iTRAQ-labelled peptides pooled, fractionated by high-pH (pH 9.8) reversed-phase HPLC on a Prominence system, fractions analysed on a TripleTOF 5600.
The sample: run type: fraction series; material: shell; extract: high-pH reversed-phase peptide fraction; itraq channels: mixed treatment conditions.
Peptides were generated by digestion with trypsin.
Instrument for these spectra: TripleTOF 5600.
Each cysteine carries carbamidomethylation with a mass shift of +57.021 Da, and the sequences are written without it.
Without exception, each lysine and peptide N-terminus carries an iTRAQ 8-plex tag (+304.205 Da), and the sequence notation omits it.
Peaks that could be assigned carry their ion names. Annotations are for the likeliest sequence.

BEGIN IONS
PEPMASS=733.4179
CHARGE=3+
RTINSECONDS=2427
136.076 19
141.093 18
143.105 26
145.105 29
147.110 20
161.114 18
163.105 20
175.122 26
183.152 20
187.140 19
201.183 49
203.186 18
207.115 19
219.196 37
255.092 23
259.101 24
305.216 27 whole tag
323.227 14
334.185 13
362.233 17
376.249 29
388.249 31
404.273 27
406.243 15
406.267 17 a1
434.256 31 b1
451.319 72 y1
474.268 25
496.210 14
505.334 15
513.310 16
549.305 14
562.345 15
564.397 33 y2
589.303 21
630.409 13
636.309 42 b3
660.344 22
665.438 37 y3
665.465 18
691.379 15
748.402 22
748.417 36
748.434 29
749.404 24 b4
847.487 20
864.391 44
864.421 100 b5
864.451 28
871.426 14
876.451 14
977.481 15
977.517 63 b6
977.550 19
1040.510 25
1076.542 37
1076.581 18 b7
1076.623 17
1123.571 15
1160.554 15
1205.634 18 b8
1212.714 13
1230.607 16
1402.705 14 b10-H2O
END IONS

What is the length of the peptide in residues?
It has 14 residues.

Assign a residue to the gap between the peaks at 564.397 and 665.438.
Observed 101.041, residue mass 101.048, matched to threonine (T).

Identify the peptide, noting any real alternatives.
ESDLDLVENTITLK - 0.99

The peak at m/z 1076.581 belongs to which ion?
The peak at m/z 1076.581 comes from b7, that is, the first 7 residues (ESDLDLV), charge 1+.

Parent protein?
2-alkenal reductase (NADP(+)-dependent) (Ahy_A02g009978, A0A445EIT0), residues 21 to 34; the same sequence is also encoded elsewhere (other genes: 1).

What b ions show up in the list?
b1, b3, b4, b5, b6, b7 and b8.

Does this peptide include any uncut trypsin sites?
Missed cleavages: none.